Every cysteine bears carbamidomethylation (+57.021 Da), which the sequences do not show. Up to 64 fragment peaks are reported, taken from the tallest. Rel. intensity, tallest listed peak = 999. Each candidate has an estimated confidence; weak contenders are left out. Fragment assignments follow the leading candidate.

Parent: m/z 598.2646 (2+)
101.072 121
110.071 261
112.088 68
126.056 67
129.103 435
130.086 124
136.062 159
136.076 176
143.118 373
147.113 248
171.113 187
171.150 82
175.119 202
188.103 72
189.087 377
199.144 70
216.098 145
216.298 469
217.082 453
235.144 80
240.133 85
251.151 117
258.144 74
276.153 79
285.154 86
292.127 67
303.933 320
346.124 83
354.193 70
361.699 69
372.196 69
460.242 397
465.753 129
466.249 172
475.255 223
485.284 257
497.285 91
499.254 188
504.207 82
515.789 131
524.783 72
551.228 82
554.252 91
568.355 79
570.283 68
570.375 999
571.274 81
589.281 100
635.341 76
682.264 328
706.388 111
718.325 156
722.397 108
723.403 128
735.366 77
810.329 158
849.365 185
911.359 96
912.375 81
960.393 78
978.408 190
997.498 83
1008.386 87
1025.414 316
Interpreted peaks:
ion	m/z
y1 +R	175.12
y4 +CSE	551.23
y5 +M	682.26
y6 +Q	810.33
y7 +T	911.36
y8 +N	1025.41
b2 +AV	171.11
b3 +N	285.15
y8-NH3	1008.39
y8-H2O^2	504.21
a2	143.12
immonium Q	101.07
immonium R-NH3	112.09
Putative peptide: AVNTQMCSER
Assignment confidence: 99%
Modified residues: only the fixed ones; Chemical formula: C45H78N16O18S2; Monoisotopic mass: 1194.5121 Da; From protein: Centrosomal protein of 131 kDa (Cep131, Q62036); Protein positions: 961-970; Species: Mus musculus

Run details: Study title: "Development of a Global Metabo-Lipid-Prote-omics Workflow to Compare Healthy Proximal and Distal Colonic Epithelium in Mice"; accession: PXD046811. The sample derives from Mus musculus. Protease: trypsin. These are HCD spectra acquired on Q Exactive HF-X.